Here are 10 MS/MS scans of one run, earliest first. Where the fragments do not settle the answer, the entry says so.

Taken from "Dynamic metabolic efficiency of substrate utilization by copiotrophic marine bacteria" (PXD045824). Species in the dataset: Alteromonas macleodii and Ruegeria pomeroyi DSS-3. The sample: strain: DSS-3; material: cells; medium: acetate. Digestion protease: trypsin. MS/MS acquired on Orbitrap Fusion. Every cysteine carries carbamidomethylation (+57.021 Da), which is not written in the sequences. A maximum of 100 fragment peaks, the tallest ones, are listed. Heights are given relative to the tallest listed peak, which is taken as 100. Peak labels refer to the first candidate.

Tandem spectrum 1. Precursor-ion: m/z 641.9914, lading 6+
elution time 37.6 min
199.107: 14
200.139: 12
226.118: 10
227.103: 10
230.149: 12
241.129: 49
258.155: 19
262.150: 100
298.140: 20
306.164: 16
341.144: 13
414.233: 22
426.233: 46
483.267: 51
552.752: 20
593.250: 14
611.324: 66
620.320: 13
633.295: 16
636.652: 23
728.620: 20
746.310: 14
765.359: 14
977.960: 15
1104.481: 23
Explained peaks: 199.11 is int PT, 200.14 is int AK, 226.12 is int PQ, 227.10 is int PE, 230.15 is int TK, 241.13 is b2-NH3, 258.16 is b2, 262.15 is y2, 298.14 is int PEA, 306.16 is b5++, 426.23 is int KPEA, 483.27 is b4, 552.75 is y11++, 593.25 is y5, 611.32 is b5, 765.36 is y15++, 977.96 is y19++, 1104.48 is y11
Candidate sequences: {"TRPQQPTQTAETKPEAKPEAKPEAKPATGGQTDDSR": "60%"}

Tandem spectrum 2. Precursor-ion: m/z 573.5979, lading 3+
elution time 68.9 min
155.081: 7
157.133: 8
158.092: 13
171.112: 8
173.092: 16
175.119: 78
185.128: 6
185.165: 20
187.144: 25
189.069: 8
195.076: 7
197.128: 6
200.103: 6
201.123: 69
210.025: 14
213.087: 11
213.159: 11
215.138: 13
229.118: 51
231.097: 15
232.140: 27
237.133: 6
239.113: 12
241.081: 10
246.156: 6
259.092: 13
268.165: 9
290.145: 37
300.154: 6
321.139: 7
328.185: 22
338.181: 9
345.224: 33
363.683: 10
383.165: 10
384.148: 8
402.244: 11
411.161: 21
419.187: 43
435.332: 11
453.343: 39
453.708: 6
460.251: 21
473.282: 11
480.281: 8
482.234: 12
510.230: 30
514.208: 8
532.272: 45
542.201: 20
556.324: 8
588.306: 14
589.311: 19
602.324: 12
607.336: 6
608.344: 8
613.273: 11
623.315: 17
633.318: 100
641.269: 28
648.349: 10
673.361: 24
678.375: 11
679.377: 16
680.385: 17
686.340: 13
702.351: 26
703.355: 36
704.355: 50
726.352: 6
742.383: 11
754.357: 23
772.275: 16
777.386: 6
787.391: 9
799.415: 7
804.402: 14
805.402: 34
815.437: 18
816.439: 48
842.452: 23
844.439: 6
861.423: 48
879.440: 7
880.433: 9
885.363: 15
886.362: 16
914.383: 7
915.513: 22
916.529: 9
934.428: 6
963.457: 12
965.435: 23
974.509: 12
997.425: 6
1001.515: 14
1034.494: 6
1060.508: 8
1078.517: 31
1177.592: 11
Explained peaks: 158.09 is y1-NH3, 175.12 is y1, 189.07 is b2, 290.15 is y2, 321.14 is b6++, 338.18 is int THV, 411.16 is int GDTH, 419.19 is y3, 514.21 is a5, 532.27 is y4, 542.20 is b5, 613.27 is a6, 633.32 is y5, 641.27 is b6, 686.34 is y6-H2O, 704.36 is y6, 754.36 is b7, 787.39 is y7-H2O, 805.40 is y7, 914.38 is b8, 965.44 is y8, 997.43 is b9-H2O, 1060.51 is y9-H2O, 1078.52 is y9, 1177.59 is y10
Candidate sequences: {"MGDTHVLCTATIEDR": "99%"}
Modifications: only the fixed ones | Bond coverage: 11 of 14 | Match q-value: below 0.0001 | Source protein: Ribonuclease PH (rph, Q5LWF6) | Residues: 32-46 | Order not fixed by the main ion series: M1-G2, D3-H5
Apparently also in the isolation window: ATLGMAEQGLR, charge 2, m/z 573.80; its peaks: 173.09 is b2, 345.22 is y3, 473.28 is y4, 602.32 is y5, 673.36 is y6, 804.40 is y7, 861.42 is y8, 974.51 is y9

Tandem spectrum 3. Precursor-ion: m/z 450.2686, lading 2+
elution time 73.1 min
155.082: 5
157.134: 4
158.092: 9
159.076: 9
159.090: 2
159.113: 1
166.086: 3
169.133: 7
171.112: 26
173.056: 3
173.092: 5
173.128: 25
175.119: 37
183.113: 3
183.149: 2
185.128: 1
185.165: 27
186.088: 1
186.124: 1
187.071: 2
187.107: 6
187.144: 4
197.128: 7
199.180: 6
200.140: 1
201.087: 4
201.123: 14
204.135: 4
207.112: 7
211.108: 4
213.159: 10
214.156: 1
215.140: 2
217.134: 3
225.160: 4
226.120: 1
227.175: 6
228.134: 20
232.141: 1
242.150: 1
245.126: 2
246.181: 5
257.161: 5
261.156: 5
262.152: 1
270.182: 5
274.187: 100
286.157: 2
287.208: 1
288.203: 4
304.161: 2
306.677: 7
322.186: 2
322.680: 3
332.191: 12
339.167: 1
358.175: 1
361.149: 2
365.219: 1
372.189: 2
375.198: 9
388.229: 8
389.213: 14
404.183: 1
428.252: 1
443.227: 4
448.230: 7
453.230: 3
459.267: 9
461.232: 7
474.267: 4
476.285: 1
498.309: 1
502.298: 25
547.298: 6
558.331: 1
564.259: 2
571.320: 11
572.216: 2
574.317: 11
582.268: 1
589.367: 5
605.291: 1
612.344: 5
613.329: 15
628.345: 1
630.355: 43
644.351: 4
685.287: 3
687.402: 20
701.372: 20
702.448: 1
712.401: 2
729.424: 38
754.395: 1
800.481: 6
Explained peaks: 158.09 is y1-NH3, 171.11 is b2, 175.12 is y1, 185.17 is int IV-CO, 200.14 is int VQ-CO, 213.16 is int IV, 214.16 is int QI-CO, 228.13 is int VQ, 242.15 is int QI, 257.16 is y2-NH3, 270.18 is b3, 274.19 is y2, 306.68 is y5-H2O++, 365.22 is y6++, 372.19 is y3-NH3, 389.21 is y3, 502.30 is y4, 612.34 is y5-H2O, 613.33 is y5-NH3, 630.36 is y5, 712.40 is y6-NH3, 729.42 is y6
Candidate sequences: {"GIVQIDVR": "99%"}
Modifications: none | Bond coverage: 6 of 7 | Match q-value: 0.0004 | Source protein: TRAP dicarboxylate transporter, DctP subunit, putative (SPO1465, Q5LTE9) | Residues: 64-71 | Order not fixed by the main ion series: G1-I2
Apparently also in the isolation window: SLGPVWSR, charge 2, m/z 451.25; its peaks: 201.12 is b2, 262.15 is y2, 448.23 is y3, 547.30 is y4, 644.35 is y5, 701.37 is y6

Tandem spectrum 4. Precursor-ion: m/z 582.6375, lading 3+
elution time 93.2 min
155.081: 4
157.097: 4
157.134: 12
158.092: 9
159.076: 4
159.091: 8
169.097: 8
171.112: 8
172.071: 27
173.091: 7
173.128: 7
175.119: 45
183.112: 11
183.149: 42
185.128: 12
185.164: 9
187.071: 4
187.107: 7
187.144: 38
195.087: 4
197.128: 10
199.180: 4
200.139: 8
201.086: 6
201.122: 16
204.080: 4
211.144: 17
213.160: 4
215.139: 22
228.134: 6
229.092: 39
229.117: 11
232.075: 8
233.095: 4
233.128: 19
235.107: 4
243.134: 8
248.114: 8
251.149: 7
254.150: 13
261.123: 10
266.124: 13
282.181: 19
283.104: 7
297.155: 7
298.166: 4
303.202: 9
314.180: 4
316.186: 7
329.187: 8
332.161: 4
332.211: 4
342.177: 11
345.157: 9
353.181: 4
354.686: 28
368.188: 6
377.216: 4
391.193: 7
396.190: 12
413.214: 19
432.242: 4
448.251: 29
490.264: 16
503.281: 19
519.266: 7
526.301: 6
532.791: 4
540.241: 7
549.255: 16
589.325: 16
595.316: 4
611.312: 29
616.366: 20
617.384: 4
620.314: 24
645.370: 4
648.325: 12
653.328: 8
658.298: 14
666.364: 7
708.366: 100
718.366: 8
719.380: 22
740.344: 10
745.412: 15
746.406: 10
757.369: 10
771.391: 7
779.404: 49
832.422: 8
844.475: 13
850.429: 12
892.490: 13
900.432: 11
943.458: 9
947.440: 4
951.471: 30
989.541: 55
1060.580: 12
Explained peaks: 158.09 is y1-NH3, 172.07 is b2, 175.12 is y1, 228.13 is int GGI, 229.09 is b3, 282.18 is int API, 297.16 is y5-H2O++, 314.18 is a4, 332.16 is int APY, 342.18 is b4, 345.16 is int AIC, 354.69 is y6++, 377.22 is y3, 396.19 is b5-NH3, 413.21 is b5, 448.25 is y4, 526.30 is b6, 611.31 is y5, 708.37 is y6, 740.34 is b8-NH3, 757.37 is b8, 779.40 is y7, 892.49 is y8, 989.54 is y9, 1060.58 is y10
Candidate sequences: {"NGGIAICAPIAPYATTR": "99%"}
Modifications: only the fixed ones | Bond coverage: 14 of 16 | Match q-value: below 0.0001 | Source protein: Adenylyl-sulfate kinase (sat, Q5LV02) | Residues: 465-481 | Order not fixed by the main ion series: N1-G2
Apparently also in the isolation window: HGAPWVFDNEVVTDR, charge 3, m/z 581.28; its peaks: 195.09 is b2, 266.12 is b3, 391.19 is y3, 490.26 is y4, 549.26 is b5, 648.33 is b6, 947.44 is y8

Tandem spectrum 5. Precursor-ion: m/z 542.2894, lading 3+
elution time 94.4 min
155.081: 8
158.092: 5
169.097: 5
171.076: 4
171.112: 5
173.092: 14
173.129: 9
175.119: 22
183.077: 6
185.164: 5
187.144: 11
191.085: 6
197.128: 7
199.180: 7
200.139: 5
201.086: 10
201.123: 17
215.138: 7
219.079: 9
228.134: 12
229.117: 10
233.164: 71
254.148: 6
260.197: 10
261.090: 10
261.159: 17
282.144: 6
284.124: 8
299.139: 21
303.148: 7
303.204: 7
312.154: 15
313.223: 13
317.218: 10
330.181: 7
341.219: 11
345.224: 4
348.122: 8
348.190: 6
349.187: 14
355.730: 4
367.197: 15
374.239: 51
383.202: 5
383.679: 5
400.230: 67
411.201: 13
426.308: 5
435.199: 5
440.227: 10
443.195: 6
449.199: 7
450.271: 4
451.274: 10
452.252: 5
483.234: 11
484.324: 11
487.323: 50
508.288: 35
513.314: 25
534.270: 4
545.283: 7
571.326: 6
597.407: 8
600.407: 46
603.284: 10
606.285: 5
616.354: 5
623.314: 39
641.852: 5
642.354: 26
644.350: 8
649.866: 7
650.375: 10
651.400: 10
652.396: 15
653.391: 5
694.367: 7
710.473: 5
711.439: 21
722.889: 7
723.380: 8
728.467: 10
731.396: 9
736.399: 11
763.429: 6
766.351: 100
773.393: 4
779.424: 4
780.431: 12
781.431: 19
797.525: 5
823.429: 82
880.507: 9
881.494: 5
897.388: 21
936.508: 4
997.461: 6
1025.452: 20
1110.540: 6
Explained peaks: 228.13 is int LGG, 260.20 is y2, 284.12 is int PAD, 299.14 is a2, 317.22 is y3, 341.22 is int LLGG, 374.24 is y4, 383.68 is b6++, 440.23 is int RPAD, 449.20 is b7++, 483.23 is b3, 487.32 is y5, 600.41 is y6, 649.87 is y12++, 711.44 is y7-NH3, 722.89 is y13-NH3++, 728.47 is y7, 731.40 is y13++, 766.35 is b6, 897.39 is b7, 997.46 is a8, 1025.45 is b8
Candidate sequences: {"YYRPADMQLLGGIK": "99%"}
Modifications: none | Bond coverage: 10 of 13 | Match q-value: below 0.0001 | Source protein: Transcriptional regulator, MerR family (SPO2496, Q5LQJ3) | Residues: 46-59 | Order not fixed by the main ion series: P4-D6, I13-K14

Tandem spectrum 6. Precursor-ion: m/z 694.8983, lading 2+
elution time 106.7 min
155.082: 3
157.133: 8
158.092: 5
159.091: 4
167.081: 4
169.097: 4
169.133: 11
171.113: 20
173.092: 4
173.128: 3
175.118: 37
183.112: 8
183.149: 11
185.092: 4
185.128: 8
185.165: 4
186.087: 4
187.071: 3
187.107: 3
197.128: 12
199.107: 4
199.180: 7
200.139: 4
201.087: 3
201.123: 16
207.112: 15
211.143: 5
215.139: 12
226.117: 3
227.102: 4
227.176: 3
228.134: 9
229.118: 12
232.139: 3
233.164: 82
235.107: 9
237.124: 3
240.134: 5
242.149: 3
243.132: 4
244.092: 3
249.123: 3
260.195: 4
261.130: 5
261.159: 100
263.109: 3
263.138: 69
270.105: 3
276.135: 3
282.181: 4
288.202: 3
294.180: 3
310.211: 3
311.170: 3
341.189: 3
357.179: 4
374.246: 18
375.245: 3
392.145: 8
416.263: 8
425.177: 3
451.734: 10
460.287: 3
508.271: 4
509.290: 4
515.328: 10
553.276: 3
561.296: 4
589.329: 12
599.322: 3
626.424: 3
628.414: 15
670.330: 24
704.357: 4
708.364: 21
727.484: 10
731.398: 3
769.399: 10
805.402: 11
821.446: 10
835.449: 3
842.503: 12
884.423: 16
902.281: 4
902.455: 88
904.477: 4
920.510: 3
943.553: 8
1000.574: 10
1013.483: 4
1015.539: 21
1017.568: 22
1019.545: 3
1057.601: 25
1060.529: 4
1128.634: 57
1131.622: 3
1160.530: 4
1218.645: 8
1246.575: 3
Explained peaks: 158.09 is y1-NH3, 175.12 is y1, 186.09 is int AGG, 233.16 is a2, 242.15 is int LAG, 261.16 is b2, 288.20 is y2, 416.26 is y3, 515.33 is y4, 628.41 is y5, 727.48 is y6, 842.50 is y7, 943.55 is y8, 1000.57 is y9, 1057.60 is y10, 1128.63 is y11
Candidate sequences: {"FLAGGTDVLVQLR": "99%"}
Modifications: none | Bond coverage: 11 of 12 | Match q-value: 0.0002 | Source protein: Xanthine dehydrogenase family protein, medium subunit (SPOA0412, Q5LKG9) | Residues: 25-37 | Order not fixed by the main ion series: F1-L2

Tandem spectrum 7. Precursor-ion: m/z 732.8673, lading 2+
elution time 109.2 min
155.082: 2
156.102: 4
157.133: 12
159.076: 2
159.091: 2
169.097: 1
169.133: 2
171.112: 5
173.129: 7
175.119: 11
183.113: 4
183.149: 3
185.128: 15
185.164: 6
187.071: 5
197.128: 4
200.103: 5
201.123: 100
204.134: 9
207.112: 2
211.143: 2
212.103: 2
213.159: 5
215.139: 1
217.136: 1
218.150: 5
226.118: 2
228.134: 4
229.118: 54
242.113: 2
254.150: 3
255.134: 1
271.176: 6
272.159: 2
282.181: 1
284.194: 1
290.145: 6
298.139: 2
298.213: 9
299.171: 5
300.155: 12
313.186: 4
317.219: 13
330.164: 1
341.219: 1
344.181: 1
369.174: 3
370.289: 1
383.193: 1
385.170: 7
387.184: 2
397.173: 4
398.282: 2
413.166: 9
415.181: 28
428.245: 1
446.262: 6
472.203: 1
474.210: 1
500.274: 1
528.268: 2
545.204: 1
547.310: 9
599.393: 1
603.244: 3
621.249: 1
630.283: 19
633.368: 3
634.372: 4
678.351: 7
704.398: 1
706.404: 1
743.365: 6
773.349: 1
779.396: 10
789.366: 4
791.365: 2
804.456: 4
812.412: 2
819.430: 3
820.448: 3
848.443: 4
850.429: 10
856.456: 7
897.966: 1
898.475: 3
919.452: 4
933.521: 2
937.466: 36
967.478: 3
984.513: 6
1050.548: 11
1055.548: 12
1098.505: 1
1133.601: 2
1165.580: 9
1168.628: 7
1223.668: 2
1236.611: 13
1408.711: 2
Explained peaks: 157.13 is int IA-CO, 159.08 is int SA, 171.11 is int LG, 185.13 is int IA, 187.07 is int AD, 201.12 is a2, 204.13 is y2, 229.12 is b2, 272.16 is a3, 300.16 is b3, 317.22 is y3, 344.18 is int TEL, 397.17 is b4-H2O, 415.18 is b4, 428.25 is y4-H2O, 446.26 is y4, 500.27 is a5, 528.27 is b5, 547.31 is y5, 678.35 is y6, 779.40 is y7, 850.43 is y8, 919.45 is y9-H2O, 937.47 is y9, 1050.55 is y10, 1165.58 is y11, 1236.61 is y12
Candidate sequences: {"DIADISATMTELGK": "99%"}
Modifications: none | Bond coverage: 11 of 13 | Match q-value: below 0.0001 | Source protein: Gamma-glutamyl phosphate reductase (proA, Q5LRY6) | Residues: 3-16 | Order not fixed by the main ion series: D1-I2, G13-K14

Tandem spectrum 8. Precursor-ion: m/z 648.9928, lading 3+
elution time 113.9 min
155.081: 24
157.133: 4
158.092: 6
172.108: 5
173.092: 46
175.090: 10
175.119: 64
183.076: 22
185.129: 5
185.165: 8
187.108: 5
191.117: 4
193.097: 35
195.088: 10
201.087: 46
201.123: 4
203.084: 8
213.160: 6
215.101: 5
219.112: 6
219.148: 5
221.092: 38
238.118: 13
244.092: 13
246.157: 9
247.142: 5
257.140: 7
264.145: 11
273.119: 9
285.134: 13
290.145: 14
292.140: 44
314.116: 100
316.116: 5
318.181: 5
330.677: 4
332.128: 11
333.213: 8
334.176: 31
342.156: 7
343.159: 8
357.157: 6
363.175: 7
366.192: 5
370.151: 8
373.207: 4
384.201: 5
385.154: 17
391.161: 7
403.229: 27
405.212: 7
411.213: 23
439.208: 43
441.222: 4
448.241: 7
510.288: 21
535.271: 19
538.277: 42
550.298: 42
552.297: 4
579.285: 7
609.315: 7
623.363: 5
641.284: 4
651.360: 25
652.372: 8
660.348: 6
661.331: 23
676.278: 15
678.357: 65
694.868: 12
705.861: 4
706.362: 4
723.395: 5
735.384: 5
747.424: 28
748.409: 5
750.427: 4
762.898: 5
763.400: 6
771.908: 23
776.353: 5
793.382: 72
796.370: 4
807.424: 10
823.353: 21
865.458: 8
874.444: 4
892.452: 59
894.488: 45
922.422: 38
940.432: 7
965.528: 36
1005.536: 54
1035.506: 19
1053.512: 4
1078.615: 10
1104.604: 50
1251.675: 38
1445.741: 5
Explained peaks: 155.08 is int PG, 158.09 is y1-NH3, 173.09 is a2, 175.09 is int AM-CO, 175.12 is y1, 183.08 is b2-H2O, 185.17 is int VI-CO, 187.11 is int VD-CO, 195.09 is int GH, 201.09 is b2, 203.08 is int AM, 213.16 is int VI, 215.10 is int VD, 219.15 is int FV-CO, 244.09 is int DQ, 247.14 is int FV, 257.14 is int HF-CO, 273.12 is y2-NH3, 285.13 is int HF, 290.15 is y2, 292.14 is int PGH, 314.12 is b3-H2O, 330.68 is y5-H2O++, 332.13 is b3, 342.16 is int GHF, 343.16 is int VDQ, 357.16 is int MAPG, 363.18 is int APGH, 384.20 is int HFV, 385.15 is b4-H2O, 391.16 is int DQF, 403.23 is y3, 439.21 is int PGHF, 441.22 is int GHFV, 538.28 is int PGHFV, 550.30 is y4, 651.36 is int PGHFVI, 660.35 is y5-H2O, 661.33 is y5-NH3, 678.36 is y5, 694.87 is y11++, 762.90 is y13-H2O++, 763.40 is y13-NH3++, 771.91 is y13++, 776.35 is y6-NH3, 793.38 is y6, 807.42 is y14++, 823.35 is b8-H2O, 874.44 is y7-H2O, 892.45 is y7, 922.42 is b9-H2O, 940.43 is b9, 1005.54 is y8, 1035.51 is b10-H2O, 1053.51 is b10, 1104.60 is y9, 1251.68 is y10, 1445.74 is y12
Candidate sequences: {"EAMAPGHFVIVDQFIDR": "99%"}
Modifications: none | Bond coverage: 15 of 16 | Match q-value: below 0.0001 | Source protein: S-methyl-5'-thioadenosine phosphorylase (mtaP, Q5LNZ2) | Residues: 94-110 | Order not fixed by the main ion series: E1-A2

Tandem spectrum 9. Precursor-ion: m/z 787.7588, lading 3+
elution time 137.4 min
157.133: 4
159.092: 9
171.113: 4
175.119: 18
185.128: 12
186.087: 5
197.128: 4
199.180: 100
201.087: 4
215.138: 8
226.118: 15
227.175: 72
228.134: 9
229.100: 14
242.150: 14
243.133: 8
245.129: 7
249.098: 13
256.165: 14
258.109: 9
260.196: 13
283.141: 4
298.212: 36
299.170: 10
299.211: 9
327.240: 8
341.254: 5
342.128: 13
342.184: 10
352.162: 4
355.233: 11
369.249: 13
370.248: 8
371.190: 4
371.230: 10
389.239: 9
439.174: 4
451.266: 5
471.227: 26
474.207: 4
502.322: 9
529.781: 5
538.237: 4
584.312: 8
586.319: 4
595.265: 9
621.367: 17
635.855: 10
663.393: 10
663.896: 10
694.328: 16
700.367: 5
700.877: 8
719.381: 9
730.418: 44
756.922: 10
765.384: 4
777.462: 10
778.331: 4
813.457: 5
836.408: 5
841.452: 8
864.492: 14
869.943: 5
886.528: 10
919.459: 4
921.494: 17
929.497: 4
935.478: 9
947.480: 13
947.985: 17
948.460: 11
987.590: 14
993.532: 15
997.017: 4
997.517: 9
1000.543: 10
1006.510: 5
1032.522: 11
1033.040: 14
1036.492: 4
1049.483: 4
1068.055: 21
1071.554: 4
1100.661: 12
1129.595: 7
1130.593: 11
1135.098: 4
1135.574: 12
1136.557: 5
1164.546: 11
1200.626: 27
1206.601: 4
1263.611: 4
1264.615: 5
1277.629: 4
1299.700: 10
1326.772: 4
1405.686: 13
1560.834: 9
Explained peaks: 159.09 is imm. W, 199.18 is a2, 227.18 is b2, 228.13 is int AVG, 242.15 is int AAV, 256.17 is int LAA, 260.20 is y2, 298.21 is b3, 299.17 is int AAVG, 341.25 is a4, 342.18 is int PML, 352.16 is int DHV, 355.23 is int LAAV, 369.25 is b4, 371.19 is int VAEA, 371.23 is y3-H2O, 389.24 is y3, 439.17 is int WDH, 471.23 is int PMLE, 502.32 is y4, 538.24 is int VWDH, 584.31 is int PMLEI, 730.42 is y6, 841.45 is y7-NH3, 929.50 is y8, 947.48 is y17++, 947.99 is y17++ 13C, 997.02 is y18++, 997.52 is y18++ 13C, 1000.54 is y9, 1032.52 is y19++, 1068.06 is y20++, 1129.60 is y10, 1200.63 is y11, 1299.70 is y12
Candidate sequences: {"LLAAVGVWDHVAEAAQPMLEIK": "99%"}
Modifications: none | Bond coverage: 13 of 21 | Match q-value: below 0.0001 | Source protein: Ubiquinone biosynthesis hydroxylase, UbiH/UbiF/VisC/COQ6 family (SPO3419, Q5LMZ3) | Residues: 72-93 | Order not fixed by the main ion series: G6-H10, A15-Q16, P17-M18, I21-K22

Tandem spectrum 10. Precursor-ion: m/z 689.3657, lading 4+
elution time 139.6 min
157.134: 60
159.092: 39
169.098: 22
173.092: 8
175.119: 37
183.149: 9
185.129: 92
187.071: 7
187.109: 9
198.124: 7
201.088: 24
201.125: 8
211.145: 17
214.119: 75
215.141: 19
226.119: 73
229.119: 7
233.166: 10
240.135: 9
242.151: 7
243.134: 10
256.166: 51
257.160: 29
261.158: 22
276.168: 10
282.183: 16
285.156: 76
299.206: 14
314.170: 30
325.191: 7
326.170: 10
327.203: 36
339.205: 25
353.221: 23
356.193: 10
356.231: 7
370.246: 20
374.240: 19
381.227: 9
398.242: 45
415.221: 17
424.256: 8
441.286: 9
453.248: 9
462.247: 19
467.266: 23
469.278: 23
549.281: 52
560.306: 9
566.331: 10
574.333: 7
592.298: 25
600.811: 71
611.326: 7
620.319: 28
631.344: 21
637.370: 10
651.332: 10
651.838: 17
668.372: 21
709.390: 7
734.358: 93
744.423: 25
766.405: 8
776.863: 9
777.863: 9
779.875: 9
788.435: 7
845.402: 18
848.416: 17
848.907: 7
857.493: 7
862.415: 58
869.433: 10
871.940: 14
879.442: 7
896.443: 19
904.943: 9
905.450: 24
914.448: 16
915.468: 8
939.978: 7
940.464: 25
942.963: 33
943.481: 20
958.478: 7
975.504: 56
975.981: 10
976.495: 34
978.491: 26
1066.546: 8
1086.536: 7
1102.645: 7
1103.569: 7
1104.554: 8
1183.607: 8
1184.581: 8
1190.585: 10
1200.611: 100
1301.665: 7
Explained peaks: 157.13 is int AL-CO, 159.09 is imm. W, 169.10 is int SV-H2O, 173.09 is int AE-CO, 175.12 is y1, 185.13 is int AL, 187.11 is int SV, 198.12 is int PQ-CO, 201.09 is int AE, 214.12 is b3, 215.14 is int LT, 226.12 is int PQ, 242.15 is int QL, 243.13 is int EL, 256.17 is int AAL, 257.16 is a4, 276.17 is y2, 285.16 is b4, 314.17 is int LAE, 327.20 is int AAAL, 339.21 is int PQL, 356.19 is int LQN, 370.25 is a5, 398.24 is b5, 415.22 is int AELT, 441.29 is a6, 462.25 is y3, 467.27 is int PQLQ, 469.28 is b6, 549.28 is y4, 592.30 is y10-NH3++, 600.81 is y10++, 620.32 is y5, 637.37 is b8-H2O, 651.33 is y11++, 734.36 is y6, 845.40 is y7-NH3, 862.42 is y7, 896.44 is b11-H2O, 914.45 is b11, 958.48 is y8-NH3, 975.50 is y8, 1086.54 is y9-NH3, 1103.57 is y9, 1200.61 is y10, 1301.67 is y11
Candidate sequences: {"AAAALASVSDGILAELTPQLQNASWTR": "99%"}
Modifications: none | Bond coverage: 16 of 26 | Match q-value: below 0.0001 | Source protein: Glutamate--tRNA ligase 2 (gltX2, Q5LRH2) | Residues: 381-407 | Order not fixed by the main ion series: S7-G11, I12-L16